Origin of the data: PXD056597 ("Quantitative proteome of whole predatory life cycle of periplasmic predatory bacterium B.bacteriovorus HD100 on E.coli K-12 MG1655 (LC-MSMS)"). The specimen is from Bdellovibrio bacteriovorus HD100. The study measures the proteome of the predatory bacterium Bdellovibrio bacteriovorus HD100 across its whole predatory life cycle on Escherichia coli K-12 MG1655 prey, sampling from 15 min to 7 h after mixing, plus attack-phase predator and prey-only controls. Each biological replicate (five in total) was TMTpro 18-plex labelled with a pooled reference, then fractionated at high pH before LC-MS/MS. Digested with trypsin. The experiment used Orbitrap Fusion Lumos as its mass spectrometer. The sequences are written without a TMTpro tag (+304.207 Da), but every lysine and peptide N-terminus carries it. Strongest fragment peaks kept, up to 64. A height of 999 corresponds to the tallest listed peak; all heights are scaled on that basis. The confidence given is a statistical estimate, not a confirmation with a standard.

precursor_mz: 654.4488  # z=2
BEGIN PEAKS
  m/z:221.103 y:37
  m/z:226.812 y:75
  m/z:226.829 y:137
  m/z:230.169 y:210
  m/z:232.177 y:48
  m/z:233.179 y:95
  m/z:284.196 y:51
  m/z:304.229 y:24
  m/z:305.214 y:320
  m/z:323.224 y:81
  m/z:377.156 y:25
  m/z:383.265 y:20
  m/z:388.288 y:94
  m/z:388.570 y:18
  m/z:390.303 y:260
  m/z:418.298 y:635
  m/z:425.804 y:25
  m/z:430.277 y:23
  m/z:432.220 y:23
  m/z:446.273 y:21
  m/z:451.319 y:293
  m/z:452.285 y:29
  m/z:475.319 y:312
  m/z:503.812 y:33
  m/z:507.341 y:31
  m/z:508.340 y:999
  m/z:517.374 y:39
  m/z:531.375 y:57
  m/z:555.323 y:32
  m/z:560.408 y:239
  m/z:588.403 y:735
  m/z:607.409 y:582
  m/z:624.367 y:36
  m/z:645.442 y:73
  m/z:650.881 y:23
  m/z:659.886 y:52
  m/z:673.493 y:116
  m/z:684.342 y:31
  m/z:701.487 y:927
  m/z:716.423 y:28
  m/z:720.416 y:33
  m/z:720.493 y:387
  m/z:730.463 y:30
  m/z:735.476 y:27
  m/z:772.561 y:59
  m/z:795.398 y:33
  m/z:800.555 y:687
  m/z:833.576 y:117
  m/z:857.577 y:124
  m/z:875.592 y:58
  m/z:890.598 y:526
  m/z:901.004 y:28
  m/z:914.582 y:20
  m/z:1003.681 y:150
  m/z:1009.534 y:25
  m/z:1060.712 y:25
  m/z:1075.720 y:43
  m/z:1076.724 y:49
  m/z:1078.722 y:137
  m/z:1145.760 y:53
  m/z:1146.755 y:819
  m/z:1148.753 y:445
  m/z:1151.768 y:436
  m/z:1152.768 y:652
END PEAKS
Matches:
1. LGLLVGK (0.95)
Modifications: only the fixed ones | Elemental formula: C49[13C]14H112N10[15N]4O14 | Calculated mass: 1306.8834 Da | Precursor mass error: -0.2 ppm | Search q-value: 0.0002
Ion assignments:
BEGIN PEAKS
  m/z:221.103 y:37 ann:unknown
  m/z:226.812 y:75 ann:unknown
  m/z:226.829 y:137 ann:unknown
  m/z:230.169 y:210 ann:unknown
  m/z:232.177 y:48 ann:unknown
  m/z:233.179 y:95 ann:unknown
  m/z:284.196 y:51 ann:int. GLL
  m/z:304.229 y:24 ann:unknown
  m/z:305.214 y:320 ann:tag ion
  m/z:323.224 y:81 ann:unknown
  m/z:377.156 y:25 ann:unknown
  m/z:383.265 y:20 ann:int. GLLV
  m/z:388.288 y:94 ann:unknown
  m/z:388.570 y:18 ann:unknown
  m/z:390.303 y:260 ann:a1+
  m/z:418.298 y:635 ann:b1+
  m/z:425.804 y:25 ann:unknown
  m/z:430.277 y:23 ann:unknown
  m/z:432.220 y:23 ann:unknown
  m/z:446.273 y:21 ann:unknown
  m/z:451.319 y:293 ann:y1+
  m/z:452.285 y:29 ann:unknown
  m/z:475.319 y:312 ann:b2+
  m/z:503.812 y:33 ann:unknown
  m/z:507.341 y:31 ann:unknown
  m/z:508.340 y:999 ann:y2+
  m/z:517.374 y:39 ann:unknown
  m/z:531.375 y:57 ann:unknown
  m/z:555.323 y:32 ann:unknown
  m/z:560.408 y:239 ann:a3+
  m/z:588.403 y:735 ann:b3+
  m/z:607.409 y:582 ann:y3+
  m/z:624.367 y:36 ann:unknown
  m/z:645.442 y:73 ann:precursor-H2O++
  m/z:650.881 y:23 ann:unknown
  m/z:659.886 y:52 ann:unknown
  m/z:673.493 y:116 ann:a4+
  m/z:684.342 y:31 ann:unknown
  m/z:701.487 y:927 ann:b4+
  m/z:716.423 y:28 ann:unknown
  m/z:720.416 y:33 ann:unknown
  m/z:720.493 y:387 ann:y4+
  m/z:730.463 y:30 ann:unknown
  m/z:735.476 y:27 ann:unknown
  m/z:772.561 y:59 ann:a5+
  m/z:795.398 y:33 ann:unknown
  m/z:800.555 y:687 ann:b5+
  m/z:833.576 y:117 ann:y5+
  m/z:857.577 y:124 ann:b6+
  m/z:875.592 y:58 ann:unknown
  m/z:890.598 y:526 ann:y6+
  m/z:901.004 y:28 ann:unknown
  m/z:914.582 y:20 ann:unknown
  m/z:1003.681 y:150 ann:unknown
  m/z:1009.534 y:25 ann:unknown
  m/z:1060.712 y:25 ann:unknown
  m/z:1075.720 y:43 ann:unknown
  m/z:1076.724 y:49 ann:unknown
  m/z:1078.722 y:137 ann:unknown
  m/z:1145.760 y:53 ann:unknown
  m/z:1146.755 y:819 ann:unknown
  m/z:1148.753 y:445 ann:unknown
  m/z:1151.768 y:436 ann:unknown
  m/z:1152.768 y:652 ann:unknown
END PEAKS